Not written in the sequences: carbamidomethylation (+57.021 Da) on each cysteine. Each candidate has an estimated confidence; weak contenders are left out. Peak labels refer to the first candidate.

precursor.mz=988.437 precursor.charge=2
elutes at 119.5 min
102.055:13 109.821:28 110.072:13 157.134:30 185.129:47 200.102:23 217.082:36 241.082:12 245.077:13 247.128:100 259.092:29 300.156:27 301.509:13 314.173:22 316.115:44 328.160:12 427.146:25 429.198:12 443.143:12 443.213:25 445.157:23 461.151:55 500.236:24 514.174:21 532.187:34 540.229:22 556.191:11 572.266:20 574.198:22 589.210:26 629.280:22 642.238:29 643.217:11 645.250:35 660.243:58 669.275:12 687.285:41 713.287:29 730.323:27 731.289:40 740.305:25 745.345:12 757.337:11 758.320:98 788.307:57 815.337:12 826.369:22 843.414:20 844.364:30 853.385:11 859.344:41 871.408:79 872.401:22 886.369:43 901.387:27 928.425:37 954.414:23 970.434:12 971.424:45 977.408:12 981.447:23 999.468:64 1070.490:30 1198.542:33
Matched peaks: immonium E 102.055; a2 157.134; b2 185.129; internal-GAA 200.102; y2 247.128; y3-H2O 300.156; b3 314.173; internal-EDA 316.115; internal-GAAQ 328.160; internal-EDAL 429.198; b4 443.213; internal-EEDA 445.157; internal-SEED 461.151; b5 572.266; b6-H2O 669.275; b6 687.285; a7 730.323; b7-H2O 740.305; b7 758.320; a8 843.414; b8-H2O 853.385; b8 871.408; b9 928.425; y9 977.408; b10-H2O 981.447; b10 999.468; b11 1070.490; b12 1198.542
Possible sequences:
* LAEEEDALGAAQSEEDALD (99%)
Calculated mass: 1974.8542 Da | Matched intensity: 51% | Bond coverage: 12 of 18 | Measured neutral mass: 1974.859 Da | Peptide ends: one end was not made by the enzyme

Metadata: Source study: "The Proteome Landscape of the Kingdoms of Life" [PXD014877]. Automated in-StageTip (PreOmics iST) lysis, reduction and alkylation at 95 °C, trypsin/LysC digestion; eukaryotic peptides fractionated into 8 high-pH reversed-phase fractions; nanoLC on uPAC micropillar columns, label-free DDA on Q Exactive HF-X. Sample conditions: organism: Gallus gallus; fraction: high-pH fraction 7. Protein digestion was performed with trypsin. Fragmentation type: HCD.